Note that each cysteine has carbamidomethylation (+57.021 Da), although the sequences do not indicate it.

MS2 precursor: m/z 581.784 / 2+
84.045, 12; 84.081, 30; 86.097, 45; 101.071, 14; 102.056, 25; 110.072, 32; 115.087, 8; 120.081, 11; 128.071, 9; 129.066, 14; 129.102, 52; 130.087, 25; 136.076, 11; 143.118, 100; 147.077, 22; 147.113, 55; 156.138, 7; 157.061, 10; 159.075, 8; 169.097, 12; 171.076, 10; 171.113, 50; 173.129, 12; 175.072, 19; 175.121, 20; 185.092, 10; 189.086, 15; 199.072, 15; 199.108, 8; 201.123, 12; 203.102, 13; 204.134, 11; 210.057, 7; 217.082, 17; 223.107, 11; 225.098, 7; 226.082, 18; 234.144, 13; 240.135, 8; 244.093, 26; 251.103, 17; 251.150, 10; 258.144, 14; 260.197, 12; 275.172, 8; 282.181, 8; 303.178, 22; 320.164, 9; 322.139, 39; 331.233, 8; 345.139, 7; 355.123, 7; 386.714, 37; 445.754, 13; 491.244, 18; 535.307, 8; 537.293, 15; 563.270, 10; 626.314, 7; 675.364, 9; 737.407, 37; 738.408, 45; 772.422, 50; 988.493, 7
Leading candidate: SSSEPALSEQK [near certain]
Modifications: none
Elemental formula: C47H79N13O21
Explained intensity: 41%
Backbone bonds with an ion: 6 of 10
Protein match: SOSS complex subunit A homolog (ints-3, W6RQY9)
Observed mass: 1161.553 Da
Order taken from the database: S3-E4, A6-L7, S8-E9
Fragment matches:
- immonium E-18, 84.045
- immonium K-17, 84.081
- immonium L/I, 86.097
- immonium Q, 101.071
- immonium E, 102.056
- y1-18, 129.102
- y1-17, 130.087
- a2, 147.077
- y1, 147.113
- b2-18, 157.061
- b2, 175.072
- b3-18, 244.093
- y2-17, 258.144
- y2, 275.172
- int PAL, 282.181
- int SEQ, 345.139
- y7(2+), 386.714
- y4, 491.244
- int PALSEQ, 626.314
- y6, 675.364
- y7, 772.422
- y9, 988.493

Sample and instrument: Species in the dataset: Caenorhabditis elegans and Homo sapiens. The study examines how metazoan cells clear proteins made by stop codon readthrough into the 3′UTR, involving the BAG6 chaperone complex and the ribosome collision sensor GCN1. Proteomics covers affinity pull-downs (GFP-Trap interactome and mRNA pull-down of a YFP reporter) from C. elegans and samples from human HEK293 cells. The digesting enzyme was trypsin. The mass spectrometer used was Q Exactive HF, with HCD as the fragmentation method.